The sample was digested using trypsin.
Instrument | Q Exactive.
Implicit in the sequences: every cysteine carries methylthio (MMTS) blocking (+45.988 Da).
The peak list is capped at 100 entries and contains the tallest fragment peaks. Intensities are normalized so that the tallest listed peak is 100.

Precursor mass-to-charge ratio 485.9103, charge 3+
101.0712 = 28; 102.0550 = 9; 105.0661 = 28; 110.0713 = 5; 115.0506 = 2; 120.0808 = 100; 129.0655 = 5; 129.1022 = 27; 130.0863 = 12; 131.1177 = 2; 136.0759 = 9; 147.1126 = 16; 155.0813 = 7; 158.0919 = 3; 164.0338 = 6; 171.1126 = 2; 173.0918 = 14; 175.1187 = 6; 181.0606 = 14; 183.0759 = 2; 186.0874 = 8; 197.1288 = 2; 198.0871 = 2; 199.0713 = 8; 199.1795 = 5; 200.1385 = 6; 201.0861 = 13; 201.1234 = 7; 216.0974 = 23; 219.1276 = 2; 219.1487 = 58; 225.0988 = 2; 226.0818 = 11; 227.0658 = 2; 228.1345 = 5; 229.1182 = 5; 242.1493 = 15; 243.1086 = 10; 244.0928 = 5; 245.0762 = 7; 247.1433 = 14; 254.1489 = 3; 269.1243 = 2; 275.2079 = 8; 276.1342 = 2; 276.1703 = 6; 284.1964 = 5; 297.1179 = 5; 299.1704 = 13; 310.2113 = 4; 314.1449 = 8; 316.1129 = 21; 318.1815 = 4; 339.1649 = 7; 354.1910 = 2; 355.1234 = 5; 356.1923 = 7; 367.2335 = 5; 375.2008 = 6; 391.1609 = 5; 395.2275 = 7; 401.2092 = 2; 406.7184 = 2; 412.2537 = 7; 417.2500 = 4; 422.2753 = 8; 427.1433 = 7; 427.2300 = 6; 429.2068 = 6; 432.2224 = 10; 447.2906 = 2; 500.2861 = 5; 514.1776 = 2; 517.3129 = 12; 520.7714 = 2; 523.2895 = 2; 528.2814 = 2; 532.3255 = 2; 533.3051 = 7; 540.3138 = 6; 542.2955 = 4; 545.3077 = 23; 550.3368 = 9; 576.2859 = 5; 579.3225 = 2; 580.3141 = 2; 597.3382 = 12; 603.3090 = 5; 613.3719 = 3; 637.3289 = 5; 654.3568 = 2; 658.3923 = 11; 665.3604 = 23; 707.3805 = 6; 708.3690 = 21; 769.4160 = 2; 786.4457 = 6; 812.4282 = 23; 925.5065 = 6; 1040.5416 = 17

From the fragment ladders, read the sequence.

Neutral mass 1454.709 Da (precursor m/z 485.9103, 3+).

y series, read from the C-terminus, starting from water plus a proton (19.018):
y1 147.1126: +128.0948 = K
y2 275.2079: +128.0953 = K
y3 422.2753: +147.0674 = F
y4 550.3368: +128.0615 = Q
y5 665.3604: +115.0236 = D
y6 812.4282: +147.0678 = F
y7 925.5065: +113.0783 = L/I
y8 1040.5416: +115.0351 = D
Taking the last y ion from MH+ leaves 415.17 = an unassigned stretch

Partial sequence: [415.17 Da]DLFDQFKK. Any L could be I.

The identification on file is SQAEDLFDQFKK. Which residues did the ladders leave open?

SQAE weighs 415.170, for the gap of 415.17.
Total: 1454.704 Da calculated, 1454.709 Da from the precursor.

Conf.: 99%
Peak identities: {"101.0712": "imm(Q)", "102.0550": "imm(E)", "120.0808": "imm(F)", "129.1022": "y1-H2O", "130.0863": "y1-NH3", "147.1126": "y1", "198.0871": "b2-H2O", "199.0713": "b2-NH3", "216.0974": "b2", "269.1243": "b3-H2O", "275.2079": "y2", "316.1129": "internal AED", "391.1609": "internal FDQ", "406.7184": "y6++", "422.2753": "y3", "514.1776": "b5-NH3", "520.7714": "y8++", "532.3255": "y4-H2O", "533.3051": "y4-NH3", "550.3368": "y4", "576.2859": "y9-H2O++", "665.3604": "y5", "812.4282": "y6", "925.5065": "y7", "1040.5416": "y8"}